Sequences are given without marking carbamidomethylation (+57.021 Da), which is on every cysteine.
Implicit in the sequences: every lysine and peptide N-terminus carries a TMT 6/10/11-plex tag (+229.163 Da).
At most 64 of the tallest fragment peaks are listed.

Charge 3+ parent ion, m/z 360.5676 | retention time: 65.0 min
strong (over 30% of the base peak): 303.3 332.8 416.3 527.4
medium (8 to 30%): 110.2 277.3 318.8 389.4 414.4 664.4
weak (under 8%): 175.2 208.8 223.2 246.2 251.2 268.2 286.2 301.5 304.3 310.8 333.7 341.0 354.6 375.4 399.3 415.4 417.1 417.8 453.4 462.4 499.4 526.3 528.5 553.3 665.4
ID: ALLHIGAR (0.99)
Molecular formula: C46[13C]4H87N14[15N]O11 | Theoretical neutral mass: 1078.6814 Da | Precursor mass error: -0.4 ppm | Matched intensity: 90% | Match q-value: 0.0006 | Residues the ladder does not order: none
Ions assigned:
175.2	y1
303.3	y3
416.3	y4
553.3	y5
277.3	y5++
223.2	y6+++
301.5	b1
414.4	b2
527.4	b3
664.4	b4
332.8	b4++
389.4	b5++
417.8	b6++
110.2	imm H
415.4	b2 13C
417.1	y4 13C
528.5	b3 13C
665.4	b4 13C

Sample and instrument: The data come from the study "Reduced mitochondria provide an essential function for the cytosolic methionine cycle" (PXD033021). Sample from Paratrimastix pyriformis. Recorded for this sample: material: cells; tmt channels: differential centrifugation subcellular fractions (LOPIT). Proteins were cut into peptides with trypsin. Measured on Orbitrap Fusion (CID). Low-resolution MS/MS; allow 0.5 m/z on fragment masses.